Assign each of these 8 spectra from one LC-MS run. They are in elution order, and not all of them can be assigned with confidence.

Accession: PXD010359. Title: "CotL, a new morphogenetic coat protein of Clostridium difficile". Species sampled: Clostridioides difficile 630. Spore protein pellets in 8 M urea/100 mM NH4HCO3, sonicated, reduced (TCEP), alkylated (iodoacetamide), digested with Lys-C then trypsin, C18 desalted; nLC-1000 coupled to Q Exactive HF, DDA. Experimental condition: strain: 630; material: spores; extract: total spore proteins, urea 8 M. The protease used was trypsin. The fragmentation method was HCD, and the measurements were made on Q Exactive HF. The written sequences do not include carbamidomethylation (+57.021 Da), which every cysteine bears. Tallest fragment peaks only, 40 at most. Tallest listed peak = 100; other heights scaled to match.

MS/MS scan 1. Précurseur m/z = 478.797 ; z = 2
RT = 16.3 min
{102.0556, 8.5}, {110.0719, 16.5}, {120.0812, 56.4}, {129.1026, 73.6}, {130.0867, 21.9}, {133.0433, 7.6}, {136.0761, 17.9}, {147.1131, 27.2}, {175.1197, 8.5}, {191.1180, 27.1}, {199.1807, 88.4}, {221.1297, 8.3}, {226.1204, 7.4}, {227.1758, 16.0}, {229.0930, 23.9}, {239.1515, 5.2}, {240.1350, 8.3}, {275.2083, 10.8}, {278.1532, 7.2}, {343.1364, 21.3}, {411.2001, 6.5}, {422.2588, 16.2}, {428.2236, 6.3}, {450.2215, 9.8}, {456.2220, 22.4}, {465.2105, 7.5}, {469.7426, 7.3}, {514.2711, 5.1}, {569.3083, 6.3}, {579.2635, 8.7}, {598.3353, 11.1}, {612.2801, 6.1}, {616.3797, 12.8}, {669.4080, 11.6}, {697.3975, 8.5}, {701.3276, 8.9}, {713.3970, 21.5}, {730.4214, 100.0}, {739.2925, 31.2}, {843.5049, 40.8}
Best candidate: IINNNIKK (0.98)
Theoretical neutral mass: 955.5815 Da
Intensity explained: 62%
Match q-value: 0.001
From protein: Uncharacterized protein (CD630_11330, Q18AZ2)
Observed mass: 955.579 Da
Interpreted peaks: {"y1 +K": 147.1131, "y2 +K": 275.2083, "y5 +NNI": 616.3797, "y6 +N": 730.4214, "y7 +I": 843.5049, "y7^2": 422.2588, "b2 +II": 227.1758, "b5 +NNN": 569.3083, "y1-18": 129.1026, "y1-17": 130.0867, "y6-17": 713.3970, "a2": 199.1807, "internal NN": 229.0930, "internal NNN": 343.1364, "internal INNN": 456.2220}

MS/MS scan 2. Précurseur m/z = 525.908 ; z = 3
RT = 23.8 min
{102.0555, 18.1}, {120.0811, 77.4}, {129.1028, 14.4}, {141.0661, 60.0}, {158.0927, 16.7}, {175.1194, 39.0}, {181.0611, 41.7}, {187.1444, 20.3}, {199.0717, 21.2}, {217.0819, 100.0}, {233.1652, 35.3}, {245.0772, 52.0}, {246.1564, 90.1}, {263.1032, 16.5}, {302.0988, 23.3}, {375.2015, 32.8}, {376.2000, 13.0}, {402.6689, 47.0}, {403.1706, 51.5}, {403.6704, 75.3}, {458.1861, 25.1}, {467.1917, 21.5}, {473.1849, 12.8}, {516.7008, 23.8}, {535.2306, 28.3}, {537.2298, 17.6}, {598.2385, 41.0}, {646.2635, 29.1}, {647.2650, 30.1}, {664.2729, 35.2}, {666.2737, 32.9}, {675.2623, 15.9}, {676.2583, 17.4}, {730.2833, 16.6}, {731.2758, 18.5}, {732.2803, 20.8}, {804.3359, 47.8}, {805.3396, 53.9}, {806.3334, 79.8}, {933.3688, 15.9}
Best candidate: not identified
Observed mass: 1574.702 Da

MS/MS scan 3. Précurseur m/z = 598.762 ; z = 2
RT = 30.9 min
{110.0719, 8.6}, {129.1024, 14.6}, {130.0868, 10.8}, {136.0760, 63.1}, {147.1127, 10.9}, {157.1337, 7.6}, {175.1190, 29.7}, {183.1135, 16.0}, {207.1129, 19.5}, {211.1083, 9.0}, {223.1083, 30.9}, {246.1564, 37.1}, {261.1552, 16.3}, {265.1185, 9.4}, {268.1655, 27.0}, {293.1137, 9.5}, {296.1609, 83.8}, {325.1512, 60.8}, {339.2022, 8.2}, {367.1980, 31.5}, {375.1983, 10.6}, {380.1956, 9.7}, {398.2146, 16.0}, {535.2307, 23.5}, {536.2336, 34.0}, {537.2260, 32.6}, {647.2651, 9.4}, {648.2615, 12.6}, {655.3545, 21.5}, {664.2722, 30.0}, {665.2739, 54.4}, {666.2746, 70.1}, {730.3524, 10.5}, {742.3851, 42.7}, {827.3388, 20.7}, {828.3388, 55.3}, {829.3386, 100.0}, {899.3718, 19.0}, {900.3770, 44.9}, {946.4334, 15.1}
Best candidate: SYTDTYYAGR (0.35)
Observed mass: 1195.509 Da
Interpreted peaks: {"y1 +R": 175.1190, "y6": 730.3524, "y8 +TD": 946.4334, "y7-17": 828.3388, "a2": 223.1083, "imm(Y)": 136.0760}

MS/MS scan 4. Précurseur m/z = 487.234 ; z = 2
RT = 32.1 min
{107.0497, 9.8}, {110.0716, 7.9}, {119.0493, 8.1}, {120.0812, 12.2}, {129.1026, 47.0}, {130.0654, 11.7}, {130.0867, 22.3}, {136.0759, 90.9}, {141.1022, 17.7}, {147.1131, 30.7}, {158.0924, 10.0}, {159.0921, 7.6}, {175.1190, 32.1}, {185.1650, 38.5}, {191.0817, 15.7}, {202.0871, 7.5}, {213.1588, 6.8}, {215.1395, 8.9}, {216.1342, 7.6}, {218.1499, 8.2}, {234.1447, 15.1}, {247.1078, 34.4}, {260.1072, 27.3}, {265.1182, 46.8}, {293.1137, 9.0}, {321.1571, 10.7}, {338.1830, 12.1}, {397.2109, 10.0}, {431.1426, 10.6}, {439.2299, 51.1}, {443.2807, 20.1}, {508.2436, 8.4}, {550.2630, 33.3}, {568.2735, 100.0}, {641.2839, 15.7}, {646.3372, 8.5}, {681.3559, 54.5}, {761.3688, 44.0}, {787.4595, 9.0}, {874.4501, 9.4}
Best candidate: EYIETYR (0.90)
Theoretical neutral mass: 972.4553 Da
Intensity explained: 48%
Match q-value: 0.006
From protein: Glycogen synthase (glgA, Q18A79)
Observed mass: 972.453 Da
Interpreted peaks: {"y1 +R": 175.1190, "y2 +Y": 338.1830, "y3 +T": 439.2299, "y4 +E": 568.2735, "y5 +I": 681.3559, "b2 +EY": 293.1137, "y1-17": 158.0924, "y2-17": 321.1571, "y4-18": 550.2630, "a2": 265.1182, "imm(Y)": 136.0759}

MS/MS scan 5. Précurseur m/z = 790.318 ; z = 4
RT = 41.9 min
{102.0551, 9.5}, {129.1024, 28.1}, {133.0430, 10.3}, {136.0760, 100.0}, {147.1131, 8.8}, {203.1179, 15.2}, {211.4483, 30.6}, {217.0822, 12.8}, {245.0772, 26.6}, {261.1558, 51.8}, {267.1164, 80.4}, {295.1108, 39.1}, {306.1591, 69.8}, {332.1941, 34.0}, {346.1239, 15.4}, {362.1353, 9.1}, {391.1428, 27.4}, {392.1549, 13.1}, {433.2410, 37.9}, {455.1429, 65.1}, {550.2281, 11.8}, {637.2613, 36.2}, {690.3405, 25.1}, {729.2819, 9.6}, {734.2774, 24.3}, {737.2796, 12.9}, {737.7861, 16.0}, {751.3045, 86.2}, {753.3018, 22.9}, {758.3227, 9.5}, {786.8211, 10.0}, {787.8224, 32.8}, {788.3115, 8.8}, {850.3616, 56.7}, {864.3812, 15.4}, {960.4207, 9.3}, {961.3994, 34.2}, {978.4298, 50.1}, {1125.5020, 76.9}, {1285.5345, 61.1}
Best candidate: no peptide assigned
Observed mass: 3157.243 Da

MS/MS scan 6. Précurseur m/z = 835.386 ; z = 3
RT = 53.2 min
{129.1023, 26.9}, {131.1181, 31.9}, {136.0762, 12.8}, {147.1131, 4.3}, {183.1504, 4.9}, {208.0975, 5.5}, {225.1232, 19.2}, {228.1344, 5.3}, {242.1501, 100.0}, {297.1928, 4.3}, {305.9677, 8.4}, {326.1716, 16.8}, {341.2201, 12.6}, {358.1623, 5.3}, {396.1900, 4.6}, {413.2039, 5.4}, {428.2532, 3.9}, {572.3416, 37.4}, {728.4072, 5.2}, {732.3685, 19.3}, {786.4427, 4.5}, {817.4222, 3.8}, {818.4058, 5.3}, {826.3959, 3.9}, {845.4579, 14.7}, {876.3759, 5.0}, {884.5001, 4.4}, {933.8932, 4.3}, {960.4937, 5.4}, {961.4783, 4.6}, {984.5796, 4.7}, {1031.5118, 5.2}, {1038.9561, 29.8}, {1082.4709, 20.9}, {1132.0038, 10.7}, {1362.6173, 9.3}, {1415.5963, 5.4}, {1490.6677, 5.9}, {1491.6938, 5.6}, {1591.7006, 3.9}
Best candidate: no peptide assigned
Observed mass: 2503.136 Da

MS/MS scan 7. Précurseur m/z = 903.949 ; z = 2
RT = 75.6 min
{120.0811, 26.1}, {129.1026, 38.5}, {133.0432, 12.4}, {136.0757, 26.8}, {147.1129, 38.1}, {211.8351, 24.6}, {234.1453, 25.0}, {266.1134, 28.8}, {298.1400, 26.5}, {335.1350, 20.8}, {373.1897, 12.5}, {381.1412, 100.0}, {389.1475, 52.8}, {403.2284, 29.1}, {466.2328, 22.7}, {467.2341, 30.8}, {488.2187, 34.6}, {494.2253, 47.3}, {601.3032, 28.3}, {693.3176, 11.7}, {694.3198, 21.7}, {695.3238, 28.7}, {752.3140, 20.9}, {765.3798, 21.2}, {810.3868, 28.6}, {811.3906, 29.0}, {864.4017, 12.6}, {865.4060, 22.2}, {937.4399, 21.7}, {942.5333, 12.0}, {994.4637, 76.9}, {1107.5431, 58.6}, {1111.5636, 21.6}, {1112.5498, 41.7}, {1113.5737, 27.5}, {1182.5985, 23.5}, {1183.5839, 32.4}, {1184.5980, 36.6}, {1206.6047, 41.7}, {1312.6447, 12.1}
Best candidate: IDCLVVIGGDGSFAGAQK (0.90)
Theoretical neutral mass: 1805.8982 Da
Intensity explained: 40%
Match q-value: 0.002
From protein: ATP-dependent 6-phosphofructokinase (pfkA, Q180P4)
Observed mass: 1805.883 Da
Interpreted peaks: {"y1 +K": 147.1129, "y4 +GAQ": 403.2284, "y8": 765.3798, "y10 +GD": 937.4399, "y11 +G": 994.4637, "y12 +I": 1107.5431, "y13 +V": 1206.6047, "b3 +IDC": 389.1475, "b5 +LV": 601.3032, "y1-18": 129.1026, "internal CLV": 373.1897, "internal DCLV": 488.2187, "imm(F)": 120.0811, "imm(C(cam))": 133.0432}

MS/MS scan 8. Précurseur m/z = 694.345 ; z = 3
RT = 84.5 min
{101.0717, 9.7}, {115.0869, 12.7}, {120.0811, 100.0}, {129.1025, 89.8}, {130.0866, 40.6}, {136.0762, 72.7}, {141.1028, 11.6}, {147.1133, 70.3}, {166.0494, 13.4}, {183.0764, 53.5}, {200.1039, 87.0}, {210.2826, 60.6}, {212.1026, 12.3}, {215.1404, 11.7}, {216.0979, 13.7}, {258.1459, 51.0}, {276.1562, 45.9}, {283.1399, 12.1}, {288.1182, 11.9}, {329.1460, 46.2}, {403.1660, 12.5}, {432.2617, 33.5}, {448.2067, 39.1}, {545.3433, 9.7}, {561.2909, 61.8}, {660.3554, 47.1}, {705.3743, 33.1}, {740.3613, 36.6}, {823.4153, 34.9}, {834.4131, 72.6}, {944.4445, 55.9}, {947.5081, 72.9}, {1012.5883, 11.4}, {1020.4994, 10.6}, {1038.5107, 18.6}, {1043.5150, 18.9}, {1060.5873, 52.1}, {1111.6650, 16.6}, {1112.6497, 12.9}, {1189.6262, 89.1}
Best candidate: KFVDSYFGVNTYVLGDEK (0.99)
Theoretical neutral mass: 2080.0153 Da
Intensity explained: 52%
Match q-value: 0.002
From protein: Hydrolase beta-lactamase-like (CD630_27420, Q183H6)
Observed mass: 2080.013 Da
Interpreted peaks: {"y1 +K": 147.1133, "y2 +E": 276.1562, "y4 +GD": 448.2067, "y5 +L": 561.2909, "y6 +V": 660.3554, "y7 +Y": 823.4153, "y9 +NT": 1038.5107, "b6": 740.3613, "b8 +FG": 944.4445, "b9 +V": 1043.5150, "y1-18": 129.1025, "y1-17": 130.0866, "y2-18": 258.1459, "y9-18": 1020.4994, "internal NT": 216.0979, "imm(F)": 120.0811, "imm(Y)": 136.0762}
Probably mixed in: AQELLECLWVK, 2+, precursor 694.87. Ions: b2 200.1039, b3 329.1460, y3 432.2617, y4 545.3433, y5 705.3743, y6 834.4131, y7 947.5081, y8 1060.5873, y9 1189.6262